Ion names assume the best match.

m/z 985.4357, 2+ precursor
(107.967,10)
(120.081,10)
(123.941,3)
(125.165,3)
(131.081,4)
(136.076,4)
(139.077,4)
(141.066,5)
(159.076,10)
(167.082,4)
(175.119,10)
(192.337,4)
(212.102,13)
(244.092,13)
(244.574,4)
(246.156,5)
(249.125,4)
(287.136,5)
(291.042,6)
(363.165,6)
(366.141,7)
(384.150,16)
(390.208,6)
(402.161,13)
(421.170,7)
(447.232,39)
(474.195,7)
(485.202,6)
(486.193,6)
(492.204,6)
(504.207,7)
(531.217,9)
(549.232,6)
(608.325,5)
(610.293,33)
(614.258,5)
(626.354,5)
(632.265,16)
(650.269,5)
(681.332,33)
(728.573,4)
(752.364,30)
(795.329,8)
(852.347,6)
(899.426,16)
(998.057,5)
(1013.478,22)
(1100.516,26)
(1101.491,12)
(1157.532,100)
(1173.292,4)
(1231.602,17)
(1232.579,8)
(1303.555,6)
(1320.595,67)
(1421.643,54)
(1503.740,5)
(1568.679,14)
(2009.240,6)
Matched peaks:
* 175.119 = y1 +R
* 246.156 = y2 +A
* 390.208 = y4 +GS
* 447.232 = y5 +G
* 610.293 = y6 +Y
* 681.332 = y7 +A
* 752.364 = y8 +A
* 899.426 = y9 +F
* 1013.478 = y10 +N
* 1100.516 = y11 +S
* 1157.532 = y12 +G
* 1320.595 = y13 +Y
* 1421.643 = y14 +T
* 159.076 = b2 +GT
* 287.136 = b4 +AG
* 402.161 = b5 +D
* 549.232 = b6 +F
* 650.269 = b7 +T
* 1303.555 = y13-NH3
* 141.066 = b2-H2O
* 212.102 = b3-H2O
* 384.150 = b5-H2O
* 531.217 = b6-H2O
* 632.265 = b7-H2O
* 795.329 = b8-H2O
* 852.347 = b9-H2O
* 131.081 = a2
* 244.092 = AGD internal
* 249.125 = FT internal
* 363.165 = AAYG internal
* 421.170 = GDFT internal
* 120.081 = F immonium
* 136.076 = Y immonium
Putative IDs:
1) GTAGDFTYGSNFAAYGGSAR, almost certain
Modifications: none | Chemical formula: C86H120N24O30 | Calculated mass: 1968.8602 Da | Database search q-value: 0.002 | Taxon: Physcomitrium patens | Measured neutral mass: 1968.857 Da

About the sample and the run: Species listed for the study: Physcomitrium patens and Arabidopsis thaliana. Peptides were generated by digestion with trypsin. Acquired on Q Exactive.